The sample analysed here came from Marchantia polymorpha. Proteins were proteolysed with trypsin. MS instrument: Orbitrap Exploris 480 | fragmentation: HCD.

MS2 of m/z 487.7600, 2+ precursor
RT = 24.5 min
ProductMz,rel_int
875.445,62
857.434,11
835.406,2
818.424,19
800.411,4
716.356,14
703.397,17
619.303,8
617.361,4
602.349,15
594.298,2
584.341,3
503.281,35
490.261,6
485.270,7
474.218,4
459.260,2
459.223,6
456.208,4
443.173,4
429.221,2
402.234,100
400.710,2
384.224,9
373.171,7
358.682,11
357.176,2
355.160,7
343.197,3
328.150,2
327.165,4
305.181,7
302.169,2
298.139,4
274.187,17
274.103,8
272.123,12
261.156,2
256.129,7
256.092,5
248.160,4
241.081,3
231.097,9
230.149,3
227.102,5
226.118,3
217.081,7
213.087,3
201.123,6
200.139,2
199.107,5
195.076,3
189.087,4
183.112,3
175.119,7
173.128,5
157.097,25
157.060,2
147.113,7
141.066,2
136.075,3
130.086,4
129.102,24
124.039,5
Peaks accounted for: y1 +K 147.113, y2 +T 248.160, y3 +G 305.181, y4 +P 402.234, y5 +T 503.281, y6 +V 602.349, y7 +T 703.397, y8 +D 818.424, y9 +G 875.445, b2 +VG 157.097, b3 +D 272.123, b4 +T 373.171, y1-17 130.086, y2-18 230.149, y4-18 384.224, y5-18 485.270, y6-18 584.341, y7-18^2+ 343.197, y8-18 800.411, y8-18^2+ 400.710, y9-18 857.434, y9-18^2+ 429.221, b4-18 355.160, a2 129.102, internal TV-28 173.128, internal TV-18 183.112, internal DT-28 189.087, internal TP 199.107, internal TV 201.123, internal DT 217.081, internal GDT-18 256.092, internal TPG 256.129, internal GDT 274.103, internal TVT 302.169, internal TPGT 357.176
Likeliest peptide: VGDTVTPGTK
Assignment confidence: confident
Mods: none | Monoisotopic mass: 973.5080 Da | Precursor error: -2.6 ppm | Cleavages seen: 9 of 9 | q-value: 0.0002 | Neutral mass: 973.505 Da | Order not shown by the fragments: none